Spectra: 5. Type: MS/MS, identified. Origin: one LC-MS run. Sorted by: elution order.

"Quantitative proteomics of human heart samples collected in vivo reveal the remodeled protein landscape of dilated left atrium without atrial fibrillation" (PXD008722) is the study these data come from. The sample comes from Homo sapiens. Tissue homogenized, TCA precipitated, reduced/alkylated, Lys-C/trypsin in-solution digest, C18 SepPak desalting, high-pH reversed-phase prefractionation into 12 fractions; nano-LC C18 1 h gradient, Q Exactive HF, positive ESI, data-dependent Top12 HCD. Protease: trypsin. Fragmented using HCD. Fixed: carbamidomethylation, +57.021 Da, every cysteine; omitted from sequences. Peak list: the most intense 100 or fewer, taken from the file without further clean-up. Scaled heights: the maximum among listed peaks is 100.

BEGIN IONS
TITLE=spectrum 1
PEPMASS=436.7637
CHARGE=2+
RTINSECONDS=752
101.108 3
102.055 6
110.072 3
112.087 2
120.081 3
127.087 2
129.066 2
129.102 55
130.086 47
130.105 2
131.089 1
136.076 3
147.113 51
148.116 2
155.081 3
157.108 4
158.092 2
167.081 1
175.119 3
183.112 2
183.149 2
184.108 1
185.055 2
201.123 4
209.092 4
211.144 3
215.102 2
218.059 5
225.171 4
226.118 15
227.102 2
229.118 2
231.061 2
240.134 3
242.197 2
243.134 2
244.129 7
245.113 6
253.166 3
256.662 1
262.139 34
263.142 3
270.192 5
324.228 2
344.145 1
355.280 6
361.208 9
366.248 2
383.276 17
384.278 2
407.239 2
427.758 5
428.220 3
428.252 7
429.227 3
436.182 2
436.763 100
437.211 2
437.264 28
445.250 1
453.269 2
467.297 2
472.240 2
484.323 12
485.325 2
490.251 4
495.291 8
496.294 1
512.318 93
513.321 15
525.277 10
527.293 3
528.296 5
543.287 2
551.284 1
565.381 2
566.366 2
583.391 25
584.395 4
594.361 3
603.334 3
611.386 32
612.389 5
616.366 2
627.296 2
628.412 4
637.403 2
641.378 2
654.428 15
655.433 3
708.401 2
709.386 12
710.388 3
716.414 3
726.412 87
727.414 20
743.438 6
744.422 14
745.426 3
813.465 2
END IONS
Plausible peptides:
- RLIEVDK, probability 0.99
Bonds covered: 6 of 6
What each peak is: 147.113 [y1 +K], 262.139 [y2 +D], 361.208 [y3 +V], 490.251 [y4 +E], 603.334 [y5 +I], 716.414 [y6 +L], 270.192 [b2 +RL], 383.276 [b3 +I], 512.318 [b4 +E], 256.662 [b4^2], 611.386 [b5 +V], 726.412 [b6 +D], 129.102 [y1-H2O], 130.086 [y1-NH3], 244.129 [y2-H2O], 245.113 [y2-NH3], 472.240 [y4-H2O], 253.166 [b2-NH3], 366.248 [b3-NH3], 495.291 [b4-NH3], 594.361 [b5-NH3], 708.401 [b6-H2O], 709.386 [b6-NH3], 242.197 [a2], 355.280 [a3], 484.323 [a4], 583.391 [a5], 427.758 [p-H2O^2], 428.252 [p-NH3^2], 436.763 [p^2], 201.123 [int EV-CO], 215.102 [int VD], 229.118 [int EV], 243.134 [int IE], 344.145 [int EVD], 101.108 [imm. K], 102.055 [imm. E], 112.087 [imm. R-NH3], 130.105 [y1-H2O+i], 131.089 [y1-NH3+i], 148.116 [y1+i], 263.142 [y2+i], 384.278 [b3+i], 437.264 [p^2+i], 485.325 [a4+i], 496.294 [b4-NH3+i], 513.321 [b4+i], 584.395 [a5+i], 612.389 [b5+i], 710.388 [b6-NH3+i], 727.414 [b6+i]

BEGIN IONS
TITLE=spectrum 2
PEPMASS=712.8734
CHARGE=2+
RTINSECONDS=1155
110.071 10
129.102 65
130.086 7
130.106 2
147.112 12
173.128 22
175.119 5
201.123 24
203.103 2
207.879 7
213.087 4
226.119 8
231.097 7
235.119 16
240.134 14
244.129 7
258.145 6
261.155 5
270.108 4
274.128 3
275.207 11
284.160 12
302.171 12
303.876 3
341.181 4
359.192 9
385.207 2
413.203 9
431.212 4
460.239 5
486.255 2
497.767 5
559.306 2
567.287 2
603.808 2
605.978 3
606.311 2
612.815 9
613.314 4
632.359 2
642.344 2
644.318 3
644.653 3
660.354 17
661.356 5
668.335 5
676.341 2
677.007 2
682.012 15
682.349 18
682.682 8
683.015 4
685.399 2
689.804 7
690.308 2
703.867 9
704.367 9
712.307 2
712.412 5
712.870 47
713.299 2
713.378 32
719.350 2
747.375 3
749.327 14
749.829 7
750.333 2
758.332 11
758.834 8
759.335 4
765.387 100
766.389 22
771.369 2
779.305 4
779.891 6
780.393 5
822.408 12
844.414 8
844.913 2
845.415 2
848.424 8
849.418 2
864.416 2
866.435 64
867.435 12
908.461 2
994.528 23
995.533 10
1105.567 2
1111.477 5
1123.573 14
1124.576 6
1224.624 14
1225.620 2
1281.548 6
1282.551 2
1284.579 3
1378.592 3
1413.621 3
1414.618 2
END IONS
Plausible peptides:
- SLTEKTPTGTFSR, probability 0.99
Bonds covered: 8 of 12
What each peak is: 175.119 [y1 +R], 567.287 [y5], 668.335 [y6 +T], 765.387 [y7 +P], 866.435 [y8 +T], 994.528 [y9 +K], 497.767 [y9^2], 1123.573 [y10 +E], 1224.624 [y11 +T], 612.815 [y11^2], 201.123 [b2 +SL], 302.171 [b3 +T], 431.212 [b4 +E], 559.306 [b5 +K], 660.354 [b6 +T], 747.375 [y7-H2O], 848.424 [y8-H2O], 1105.567 [y10-H2O], 603.808 [y11-H2O^2], 284.160 [b3-H2O], 413.203 [b4-H2O], 642.344 [b6-H2O], 173.128 [a2], 632.359 [a6], 703.867 [p-H2O^2], 712.870 [p^2], 203.103 [int TE-CO], 213.087 [int TE-H2O], 231.097 [int TE], 240.134 [int EK-H2O], 258.145 [int EK], 341.181 [int TEK-H2O], 359.192 [int TEK], 460.239 [int TEKT], 613.314 [y11^2+i], 661.356 [b6+i], 704.367 [p-H2O^2+i], 713.378 [p^2+i], 766.389 [y7+i], 867.435 [y8+i], 995.533 [y9+i], 1124.576 [y10+i], 1225.620 [y11+i]

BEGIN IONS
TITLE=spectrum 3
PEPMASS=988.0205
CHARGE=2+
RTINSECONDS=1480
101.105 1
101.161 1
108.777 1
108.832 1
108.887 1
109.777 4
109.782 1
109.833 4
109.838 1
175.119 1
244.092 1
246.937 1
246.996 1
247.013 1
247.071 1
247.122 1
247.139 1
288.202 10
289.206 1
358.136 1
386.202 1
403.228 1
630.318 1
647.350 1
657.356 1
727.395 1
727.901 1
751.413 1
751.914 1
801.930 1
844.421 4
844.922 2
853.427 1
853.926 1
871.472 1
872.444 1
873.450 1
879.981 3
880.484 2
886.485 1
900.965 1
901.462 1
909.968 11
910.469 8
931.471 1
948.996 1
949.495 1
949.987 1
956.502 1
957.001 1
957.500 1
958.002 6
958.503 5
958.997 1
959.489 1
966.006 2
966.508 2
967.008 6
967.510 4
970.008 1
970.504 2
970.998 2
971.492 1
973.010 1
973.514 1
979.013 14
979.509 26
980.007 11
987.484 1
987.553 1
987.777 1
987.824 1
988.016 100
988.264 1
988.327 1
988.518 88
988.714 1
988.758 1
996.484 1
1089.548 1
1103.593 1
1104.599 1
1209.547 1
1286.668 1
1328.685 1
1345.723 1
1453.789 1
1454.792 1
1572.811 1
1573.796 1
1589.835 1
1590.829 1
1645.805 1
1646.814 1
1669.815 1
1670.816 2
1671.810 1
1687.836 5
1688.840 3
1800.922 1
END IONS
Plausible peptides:
- SEKERLEAQTRPFDIR, probability 0.99
Bonds covered: 8 of 15
What each peak is: 175.119 [y1 +R], 288.202 [y2 +I], 403.228 [y3 +D], 647.350 [y5 +PF], 1103.593 [y9], 1345.723 [y11 +LE], 751.413 [y12^2 +R], 879.981 [y14^2 +KE], 630.318 [b5], 872.444 [b7 +LE], 1328.685 [b11], 1572.811 [b13 +PF], 1687.836 [b14 +D], 844.421 [b14^2], 1800.922 [b15 +I], 900.965 [b15^2], 386.202 [y3-NH3], 886.485 [y7-H2O], 871.472 [y14-NH3^2], 1669.815 [b14-H2O], 1670.816 [b14-NH3], 979.013 [p-H2O^2], 979.509 [p-NH3^2], 988.016 [p^2], 289.206 [y2+i], 751.914 [y12^2+i], 844.922 [b14^2+i], 873.450 [b7+i], 880.484 [y14^2+i], 901.462 [b15^2+i], 980.007 [p-NH3^2+i], 988.518 [p^2+i], 1104.599 [y9+i], 1671.810 [b14-NH3+i], 1688.840 [b14+i]

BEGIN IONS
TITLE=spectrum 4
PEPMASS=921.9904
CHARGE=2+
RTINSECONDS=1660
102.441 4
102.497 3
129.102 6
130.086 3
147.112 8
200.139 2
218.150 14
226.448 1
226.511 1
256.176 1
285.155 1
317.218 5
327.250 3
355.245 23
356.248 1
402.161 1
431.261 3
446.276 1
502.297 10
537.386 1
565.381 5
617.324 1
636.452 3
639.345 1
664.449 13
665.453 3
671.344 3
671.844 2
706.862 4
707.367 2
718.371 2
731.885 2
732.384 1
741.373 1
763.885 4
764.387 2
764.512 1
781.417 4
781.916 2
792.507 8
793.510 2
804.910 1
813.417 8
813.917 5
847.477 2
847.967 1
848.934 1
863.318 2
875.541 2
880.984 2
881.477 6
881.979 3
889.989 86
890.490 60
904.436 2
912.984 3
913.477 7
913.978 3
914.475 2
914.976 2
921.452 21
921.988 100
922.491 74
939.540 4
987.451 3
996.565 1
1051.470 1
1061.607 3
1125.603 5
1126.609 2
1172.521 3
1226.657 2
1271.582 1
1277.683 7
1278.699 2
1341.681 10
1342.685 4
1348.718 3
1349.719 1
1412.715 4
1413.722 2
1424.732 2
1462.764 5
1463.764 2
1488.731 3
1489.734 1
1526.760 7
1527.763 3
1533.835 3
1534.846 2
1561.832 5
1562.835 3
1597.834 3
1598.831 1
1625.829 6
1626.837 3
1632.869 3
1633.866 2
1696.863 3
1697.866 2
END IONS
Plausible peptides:
- RVVPLVQM(+15.99)GETDANVAK, probability 0.99
Bonds covered: 14 of 16
What each peak is: 147.112 [y1 +K], 218.150 [y2 +A], 317.218 [y3 +V], 431.261 [y4 +N], 502.297 [y5 +A], 617.324 [y6 +D], 718.371 [y7 +T], 904.436 [y9 +GE], 1051.470 [y10 +M(+15.99)], 1488.731 [y14], 256.176 [b2 +RV], 355.245 [b3 +V], 565.381 [b5 +PL], 664.449 [b6 +V], 792.507 [b7 +Q], 939.540 [b8 +M(+15.99)], 996.565 [b9 +G], 1125.603 [b10 +E], 1226.657 [b11 +T], 1341.681 [b12 +D], 671.344 [b12^2], 1412.715 [b13 +A], 706.862 [b13^2], 1526.760 [b14 +N], 763.885 [b14^2], 1625.829 [b15 +V], 813.417 [b15^2], 1696.863 [b16 +A], 848.934 [b16^2], 129.102 [y1-H2O], 130.086 [y1-NH3], 200.139 [y2-H2O], 1424.732 [y14-CH4SO], 875.541 [b8-CH4SO], 1061.607 [b10-CH4SO], 1277.683 [b12-CH4SO], 1348.718 [b13-CH4SO], 1462.764 [b14-CH4SO], 1561.832 [b15-CH4SO], 804.910 [b15-NH3^2], 1632.869 [b16-CH4SO], 327.250 [a3], 537.386 [a5], 636.452 [a6], 764.512 [a7], 1597.834 [a15], 889.989 [p-CH4SO^2], 912.984 [p-H2O^2], 913.477 [p-NH3^2], 921.988 [p^2], 285.155 [int ANV], 402.161 [int TDAN], 356.248 [b3+i], 665.453 [b6+i], 671.844 [b12^2+i], 707.367 [b13^2+i], 764.387 [b14^2+i], 793.510 [b7+i], 813.917 [b15^2+i], 890.490 [p-CH4SO^2+i], 913.978 [p-NH3^2+i], 914.475 [p-NH3^2+2i], 914.976 [p-NH3^2+3i], 922.491 [p^2+i], 1126.609 [b10+i], 1342.685 [b12+i], 1349.719 [b13-CH4SO+i], 1413.722 [b13+i], 1463.764 [b14-CH4SO+i], 1489.734 [y14+i], 1527.763 [b14+i], 1562.835 [b15-CH4SO+i], 1598.831 [a15+i], 1626.837 [b15+i], 1633.866 [b16-CH4SO+i], 1697.866 [b16+i]

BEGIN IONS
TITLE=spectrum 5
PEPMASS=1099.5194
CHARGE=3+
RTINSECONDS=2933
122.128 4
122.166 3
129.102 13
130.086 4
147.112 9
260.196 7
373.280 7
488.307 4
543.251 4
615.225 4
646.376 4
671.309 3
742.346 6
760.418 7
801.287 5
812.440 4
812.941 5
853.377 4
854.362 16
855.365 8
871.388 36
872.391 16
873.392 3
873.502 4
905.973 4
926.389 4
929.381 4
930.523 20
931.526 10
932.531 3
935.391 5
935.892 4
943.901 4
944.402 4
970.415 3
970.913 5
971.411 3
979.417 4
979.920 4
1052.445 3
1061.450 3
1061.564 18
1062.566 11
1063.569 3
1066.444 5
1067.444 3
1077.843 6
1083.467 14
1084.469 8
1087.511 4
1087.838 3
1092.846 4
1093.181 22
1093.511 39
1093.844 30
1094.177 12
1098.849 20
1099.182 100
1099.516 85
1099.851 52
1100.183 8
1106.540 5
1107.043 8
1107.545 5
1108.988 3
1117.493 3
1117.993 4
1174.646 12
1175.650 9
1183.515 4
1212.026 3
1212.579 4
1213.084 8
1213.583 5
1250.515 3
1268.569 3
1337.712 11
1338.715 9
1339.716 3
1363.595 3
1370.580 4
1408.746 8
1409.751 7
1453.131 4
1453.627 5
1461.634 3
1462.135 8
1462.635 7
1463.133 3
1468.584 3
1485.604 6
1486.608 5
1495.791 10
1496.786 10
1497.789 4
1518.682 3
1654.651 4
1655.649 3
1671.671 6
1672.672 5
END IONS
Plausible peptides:
- QREEQAEPDGTEVADKAGYLM(+15.99)GLNSAEMLK, probability 0.85
Bonds covered: 8 of 29
What each peak is: 147.112 [y1 +K], 260.196 [y2 +L], 543.251 [b4], 671.309 [b5 +Q], 742.346 [b6 +A], 871.388 [b7 +E], 1083.467 [b9 +PD], 1370.580 [b12 +GTE], 129.102 [y1-H2O], 130.086 [y1-NH3], 853.377 [b7-H2O], 854.362 [b7-NH3], 1066.444 [b9-NH3], 1099.516 [p^3], 855.365 [b7-NH3+i], 872.391 [b7+i], 873.392 [b7+2i], 1067.444 [b9-NH3+i], 1084.469 [b9+i], 1099.851 [p^3+i], 1100.183 [p^3+2i]